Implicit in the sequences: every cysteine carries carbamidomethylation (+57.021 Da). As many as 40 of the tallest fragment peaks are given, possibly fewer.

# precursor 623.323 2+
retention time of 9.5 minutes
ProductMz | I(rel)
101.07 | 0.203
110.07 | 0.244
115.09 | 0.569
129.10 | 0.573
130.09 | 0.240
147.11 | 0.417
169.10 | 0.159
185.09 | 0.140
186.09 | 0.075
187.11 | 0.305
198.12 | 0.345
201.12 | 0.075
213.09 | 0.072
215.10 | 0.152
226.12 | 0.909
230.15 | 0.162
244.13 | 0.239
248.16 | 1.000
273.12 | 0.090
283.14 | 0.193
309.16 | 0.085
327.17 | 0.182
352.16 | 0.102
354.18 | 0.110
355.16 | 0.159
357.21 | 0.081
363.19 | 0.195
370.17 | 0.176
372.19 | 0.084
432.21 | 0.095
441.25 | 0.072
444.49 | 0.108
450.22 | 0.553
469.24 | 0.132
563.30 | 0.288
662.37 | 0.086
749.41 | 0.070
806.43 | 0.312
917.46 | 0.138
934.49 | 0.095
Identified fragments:
  147.11 y1
  248.16 y2
  363.19 y3
  450.22 y4
  563.30 y5
  662.37 y6
  806.43 y8
  934.49 y9
  215.10 b2
  129.10 y1-H2O
  130.09 y1-NH3
  230.15 y2-H2O
  432.21 y4-H2O
  917.46 y9-NH3
  187.11 a2
  185.09 internal DP-CO
  186.09 internal QG
  198.12 internal PQ-CO
  201.12 internal IS
  213.09 internal DP
  226.12 internal PQ
  244.13 internal GSV
  273.12 internal QGS
  283.14 internal PQG
  357.21 internal GSVI
  370.17 internal PQGS
  372.19 internal QGSV
  469.24 internal PQGSV
  101.07 imm. Q
Best hit: VDPQGSVISDTK (99%)
Modified residues: none | Formula: C52H88N14O21 | Theoretical neutral mass: 1244.6248 Da | Explained intensity: 80% | Backbone bonds with an ion: 9 of 11 | Source protein: Dye-decolorizing peroxidase YfeX (CSKR_106515, A0A419PJB7) | Residues: 185-196 | Precursor neutral mass: 1244.631 Da | Order taken from the database: V1-D2, G5-S6

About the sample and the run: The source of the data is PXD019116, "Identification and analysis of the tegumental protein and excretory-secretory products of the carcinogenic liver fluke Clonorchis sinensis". Species listed for the study: Rattus norvegicus and Clonorchis sinensis. Sample conditions: time: adult stage. Proteins were cut into peptides with trypsin. Analysis was carried out on LTQ Orbitrap Elite.